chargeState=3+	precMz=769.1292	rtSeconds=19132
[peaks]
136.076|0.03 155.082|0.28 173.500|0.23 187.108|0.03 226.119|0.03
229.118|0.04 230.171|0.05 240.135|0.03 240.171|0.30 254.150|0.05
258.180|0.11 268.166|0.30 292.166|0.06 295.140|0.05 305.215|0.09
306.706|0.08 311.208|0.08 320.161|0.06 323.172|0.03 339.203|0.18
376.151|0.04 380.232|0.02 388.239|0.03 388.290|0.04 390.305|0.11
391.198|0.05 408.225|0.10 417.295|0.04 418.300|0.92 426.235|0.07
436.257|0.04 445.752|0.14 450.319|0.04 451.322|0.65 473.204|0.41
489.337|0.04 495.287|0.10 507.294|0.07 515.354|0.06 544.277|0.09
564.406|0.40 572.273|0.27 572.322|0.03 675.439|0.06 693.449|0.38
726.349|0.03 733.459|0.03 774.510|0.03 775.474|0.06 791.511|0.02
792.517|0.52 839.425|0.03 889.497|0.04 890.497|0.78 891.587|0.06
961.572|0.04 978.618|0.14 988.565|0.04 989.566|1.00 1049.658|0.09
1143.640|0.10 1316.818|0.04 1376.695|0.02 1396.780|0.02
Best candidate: (+304.21)-LPPYDVPGIASVVELK(+304.21), very strong
Monoisotopic mass: 2304.3590 Da | Precursor error: +2.9 ppm | Matched intensity: 77% | Cleavages seen: 13 of 15 | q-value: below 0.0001 | Neutral mass: 2304.366 Da | Order not fixed by the main ion series: P3-Y4, P7-G8
Identified fragments:
136.076,immonium Y
155.082,int PG
187.108,int SV
229.118,int VE
254.150,int VPG
268.166,int PGI
305.215,cleaved tag
339.203,int PGIA
376.151,int PYD
390.305,a1
418.300,b1
426.235,int PGIAS
451.322,y1
473.204,int PPYD
515.354,b2
564.406,y2
572.273,int PPYDV
675.439,y3-H2O
693.449,y3
774.510,y4-H2O
775.474,b4
792.517,y4
890.497,b5
891.587,y5
961.572,a6
978.618,y6
989.566,b6
1049.658,y7
1143.640,b8
1316.818,y10
1396.780,b11-H2O

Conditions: Material from Mus musculus was analysed. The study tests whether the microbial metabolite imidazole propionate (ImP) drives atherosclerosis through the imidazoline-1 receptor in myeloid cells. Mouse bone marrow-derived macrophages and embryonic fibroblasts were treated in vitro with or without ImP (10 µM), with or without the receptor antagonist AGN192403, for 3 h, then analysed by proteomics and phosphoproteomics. Protease used: trypsin. Measured on Orbitrap Fusion (HCD).